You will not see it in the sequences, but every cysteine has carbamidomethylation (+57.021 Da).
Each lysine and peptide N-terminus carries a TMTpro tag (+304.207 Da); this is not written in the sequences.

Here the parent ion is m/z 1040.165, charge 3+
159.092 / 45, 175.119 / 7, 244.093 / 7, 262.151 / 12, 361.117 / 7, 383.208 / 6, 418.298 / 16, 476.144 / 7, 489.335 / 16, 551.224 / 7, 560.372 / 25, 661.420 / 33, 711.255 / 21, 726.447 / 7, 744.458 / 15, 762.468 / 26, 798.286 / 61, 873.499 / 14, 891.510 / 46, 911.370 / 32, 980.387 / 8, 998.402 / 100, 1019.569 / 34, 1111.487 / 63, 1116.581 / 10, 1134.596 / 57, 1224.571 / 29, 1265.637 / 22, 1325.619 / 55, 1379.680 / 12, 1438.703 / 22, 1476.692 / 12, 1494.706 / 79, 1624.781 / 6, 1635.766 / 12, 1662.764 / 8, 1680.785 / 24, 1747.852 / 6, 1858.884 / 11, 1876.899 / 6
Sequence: LAATTEQDMNDWLTLLSLSCCESR, 99%
Mods: only the fixed ones | Elemental formula: C124[13C]7H213N33[15N]2O46S3 | Explained intensity: 96% | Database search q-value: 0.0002 | Protein: Tectonin beta-propeller repeat-containing protein 1 (Tecpr1, Q3ZBA0) | Neutral mass: 3117.473 Da | Order taken from the database: C21-E22
Interpreted peaks: 159.092: W immonium; 175.119: y1; 244.093: internal-QD; 262.151: y2; 361.117: internal-DMN; 418.298: b1; 476.144: internal-DMND; 489.335: b2; 551.224: y4; 560.372: b3; 661.420: b4; 711.255: y5; 744.458: b5-H2O; 762.468: b5; 798.286: y6; 873.499: b6-H2O; 891.510: b6; 911.370: y7; 980.387: y8-H2O; 998.402: y8; 1019.569: b7; 1111.487: y9; 1116.581: b8-H2O; 1134.596: b8; 1224.571: y10; 1265.637: b9; 1325.619: y11; 1379.680: b10; 1438.703: y12; 1476.692: b11-H2O; 1494.706: b11; 1624.781: y13; 1662.764: b12-H2O; 1680.785: b12; 1876.899: b14-H2O

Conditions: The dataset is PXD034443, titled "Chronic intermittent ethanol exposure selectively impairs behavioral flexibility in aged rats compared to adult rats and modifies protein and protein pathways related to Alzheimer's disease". Species: Rattus norvegicus. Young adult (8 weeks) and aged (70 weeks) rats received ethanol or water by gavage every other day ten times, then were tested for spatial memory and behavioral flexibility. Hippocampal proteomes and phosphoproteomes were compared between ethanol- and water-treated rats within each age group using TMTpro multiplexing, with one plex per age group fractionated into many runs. Sample details: material: hippocampus; time: aged (70 weeks old at start); tmt mix: ethanol gavage and water gavage rats; fraction: 17. Digestion enzyme: trypsin. Instrument used: Q Exactive HF.